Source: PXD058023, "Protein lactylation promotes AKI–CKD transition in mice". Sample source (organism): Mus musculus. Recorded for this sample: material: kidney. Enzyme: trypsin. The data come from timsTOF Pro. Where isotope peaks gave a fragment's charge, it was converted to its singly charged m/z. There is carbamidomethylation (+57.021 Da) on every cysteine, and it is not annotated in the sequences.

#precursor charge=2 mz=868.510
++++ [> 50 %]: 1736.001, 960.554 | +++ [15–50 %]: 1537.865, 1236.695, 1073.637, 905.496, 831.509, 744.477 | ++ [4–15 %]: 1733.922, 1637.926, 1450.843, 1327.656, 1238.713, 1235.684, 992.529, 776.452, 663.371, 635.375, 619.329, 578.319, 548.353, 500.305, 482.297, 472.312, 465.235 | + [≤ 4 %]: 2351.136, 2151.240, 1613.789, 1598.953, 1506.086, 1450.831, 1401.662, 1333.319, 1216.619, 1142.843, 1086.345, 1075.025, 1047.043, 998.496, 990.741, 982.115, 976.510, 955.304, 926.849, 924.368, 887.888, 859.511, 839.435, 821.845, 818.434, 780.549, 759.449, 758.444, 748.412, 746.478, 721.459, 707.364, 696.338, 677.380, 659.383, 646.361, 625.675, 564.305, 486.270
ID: VVSK[hydroxyisobutyryl]YIESPVLFLR, probability 0.90
Formula: C83H134N18O22 | Matched intensity: 75% | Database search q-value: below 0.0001 | From protein: Tubulin--tyrosine ligase-like protein 12 (Ttll12, Q3UDE2) | Protein's organism: Mus musculus | Measured neutral mass: 1735.005 Da | Stretches of unproven order: P9-V10, L11-R14
Assigned peaks: 465.235 = internal-SK[hydroxyisobutyryl]Y; 472.312 = a4; 482.297 = b4-H2O; 500.305 = b4; 548.353 = y4; 564.305 = internal-VSK[hydroxyisobutyryl]Y; 578.319 = internal-SK[hydroxyisobutyryl]YI; 635.375 = a5; 663.371 = b5; 744.477 = y6; 758.444 = b6-H2O; 776.452 = b6; 831.509 = y7; 905.496 = b7; 960.554 = y8; 992.529 = b8; 1073.637 = y9; 1236.695 = y10; 1450.831 = y11; 1537.865 = y12; 1736.001 = precursor